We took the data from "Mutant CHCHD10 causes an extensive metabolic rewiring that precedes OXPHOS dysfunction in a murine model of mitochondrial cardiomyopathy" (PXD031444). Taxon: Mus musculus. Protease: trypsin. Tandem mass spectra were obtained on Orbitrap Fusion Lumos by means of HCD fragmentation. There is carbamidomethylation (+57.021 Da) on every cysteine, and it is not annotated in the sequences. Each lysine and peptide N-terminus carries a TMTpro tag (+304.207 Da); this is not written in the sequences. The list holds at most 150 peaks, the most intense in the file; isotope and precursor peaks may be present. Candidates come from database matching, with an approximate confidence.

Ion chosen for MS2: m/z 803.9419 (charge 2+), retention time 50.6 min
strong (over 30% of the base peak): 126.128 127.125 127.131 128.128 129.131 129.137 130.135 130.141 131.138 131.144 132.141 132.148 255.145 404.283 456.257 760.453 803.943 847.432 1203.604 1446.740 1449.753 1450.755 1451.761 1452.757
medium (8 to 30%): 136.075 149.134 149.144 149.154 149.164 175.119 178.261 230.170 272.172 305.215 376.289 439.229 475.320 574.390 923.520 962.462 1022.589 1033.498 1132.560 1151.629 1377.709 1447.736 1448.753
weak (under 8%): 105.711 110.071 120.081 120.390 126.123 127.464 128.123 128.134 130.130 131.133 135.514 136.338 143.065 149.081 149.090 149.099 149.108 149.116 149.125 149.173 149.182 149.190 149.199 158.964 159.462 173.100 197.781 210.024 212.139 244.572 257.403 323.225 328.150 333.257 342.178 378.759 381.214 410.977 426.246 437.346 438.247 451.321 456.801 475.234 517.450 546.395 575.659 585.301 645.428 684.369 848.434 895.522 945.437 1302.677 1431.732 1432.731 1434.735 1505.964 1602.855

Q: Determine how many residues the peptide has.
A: Residue count: 12.

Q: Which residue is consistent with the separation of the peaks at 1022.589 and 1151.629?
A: It works out to 129.040, which fits glutamate (E) (residue mass 129.043).

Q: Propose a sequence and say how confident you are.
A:
* VAVADYVEPSPR (99%)

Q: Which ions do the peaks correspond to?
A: parent(2+) = 803.943, y7 = 847.432, y4 = 456.257, reporter ion = 129.137, reporter ion = 130.135, reporter ion = 130.141, reporter ion = 129.131, reporter ion = 132.148, reporter ion = 126.128, reporter ion = 131.144, reporter ion = 131.138, reporter ion = 132.141, reporter ion = 127.131, reporter ion = 128.128, reporter ion = 127.125, b1 = 404.283, y11 = 1203.604, b5 = 760.453, y2-NH3 = 255.145, b2 = 475.320, b3 = 574.390, whole tag = 305.215, y10 = 1132.560, b6 = 923.520, y9 = 1033.498, b8 = 1151.629, a1 = 376.289, y4-NH3 = 439.229, y2 = 272.172, b7 = 1022.589, imm(Y) = 136.075, y1 = 175.119, y8 = 962.462, b4 = 645.428, y4-H2O = 438.247, y5 = 585.301, reporter ion = 128.134, y7 iso1 = 848.434, y3-NH3 = 342.178, reporter ion = 130.130, a3 = 546.395, reporter ion = 131.133, reporter ion = 126.123, a6 = 895.522, reporter ion = 128.123, y6 = 684.369, y8-NH3 = 945.437

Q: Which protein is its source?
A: Thioredoxin reductase 2, mitochondrial (Txnrd2, Q9JLT4), residues 65 to 76.